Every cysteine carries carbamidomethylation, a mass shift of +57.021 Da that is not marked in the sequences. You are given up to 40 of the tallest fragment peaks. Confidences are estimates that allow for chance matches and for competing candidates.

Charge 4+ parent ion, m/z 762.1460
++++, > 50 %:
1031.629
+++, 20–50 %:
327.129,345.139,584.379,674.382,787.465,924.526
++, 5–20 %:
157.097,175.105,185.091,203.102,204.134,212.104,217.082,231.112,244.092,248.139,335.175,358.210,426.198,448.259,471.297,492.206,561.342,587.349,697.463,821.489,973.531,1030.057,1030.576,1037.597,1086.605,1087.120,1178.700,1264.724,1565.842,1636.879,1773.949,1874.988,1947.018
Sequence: TTMDPNDVILATHASVDNLLHLSGLLER
Confidence: firm
Alternative assignments: none in contention
Modifications: none
Precursor mass error: -1.7 ppm
Explained intensity: 43%
Backbone bonds with an ion: 14 of 27
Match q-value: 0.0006
Neutral mass: 3044.555 Da
Order not fixed by the main ion series: M3-V8, S15-D17, N18-L19, G24-R28
Identified fragments: 587.349 is y5, 674.382 is y6, 787.465 is y7, 924.526 is y8, 1037.597 is y9, 1264.724 is y11, 1565.842 is y14, 1636.879 is y15, 1773.949 is y16, 1874.988 is y17, 973.531 is y18²⁺, 1030.057 is y19²⁺, 1086.605 is y20²⁺, 203.102 is b2, 185.091 is b2-H2O, 175.105 is a2, 327.129 is internal-DPN, 426.198 is internal-PNDV

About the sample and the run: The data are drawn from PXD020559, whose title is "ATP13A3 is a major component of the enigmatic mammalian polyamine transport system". Organism: Cricetulus griseus. Conditions of this sample: strain: CHO cells; material: cells; extract: membrane fraction. Protease for the digest: trypsin. Mass spectrometer used: Q Exactive HF. These are deconvoluted peaks, so an ion of higher charge, the precursor included, can appear at its 1+ m/z.